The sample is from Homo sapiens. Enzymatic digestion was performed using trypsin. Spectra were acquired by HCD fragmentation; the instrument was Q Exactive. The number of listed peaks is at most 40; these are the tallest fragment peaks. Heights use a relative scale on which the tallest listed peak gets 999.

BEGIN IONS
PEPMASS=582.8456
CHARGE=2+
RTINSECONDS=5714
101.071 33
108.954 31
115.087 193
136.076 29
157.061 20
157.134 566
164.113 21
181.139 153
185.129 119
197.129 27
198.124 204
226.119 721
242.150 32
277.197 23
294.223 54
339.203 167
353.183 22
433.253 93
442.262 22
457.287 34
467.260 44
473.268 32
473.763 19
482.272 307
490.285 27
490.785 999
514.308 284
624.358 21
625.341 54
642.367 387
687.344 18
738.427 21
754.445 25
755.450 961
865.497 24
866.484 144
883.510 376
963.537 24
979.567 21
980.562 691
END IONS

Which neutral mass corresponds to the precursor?
The expression (m/z − 1.00728) × 2 evaluates to 1163.677 Da.

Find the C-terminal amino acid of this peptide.
That is arginine (R).

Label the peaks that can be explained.
imm. Q: 101.071
imm. Y: 136.076
a(2)+: 157.134
y(1)-NH3+: 164.113
y(1)+: 181.139
b(2)+: 185.129
int(PQ-CO): 198.124
int(PQ): 226.119
int(QL): 242.150
y(2)-NH3+: 277.197
y(2)+: 294.223
int(IPQ): 339.203
y(7)++: 442.262
y(3)+: 457.287
int(PQLQ): 467.260
y(8)-NH3++: 482.272
y(8)++: 490.785
y(4)+: 514.308
y(5)-NH3+: 625.341
y(5)+: 642.367
int(PQLQGY): 687.344
y(6)-NH3+: 738.427
y(6)+: 755.450
y(7)-NH3+: 866.484
y(7)+: 883.510
y(8)-NH3+: 963.537
y(8)+: 980.562

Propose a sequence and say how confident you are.
1) AIPQLQGYLR[Label:13C(6)] (confidence 99%)

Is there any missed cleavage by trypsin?
None were missed.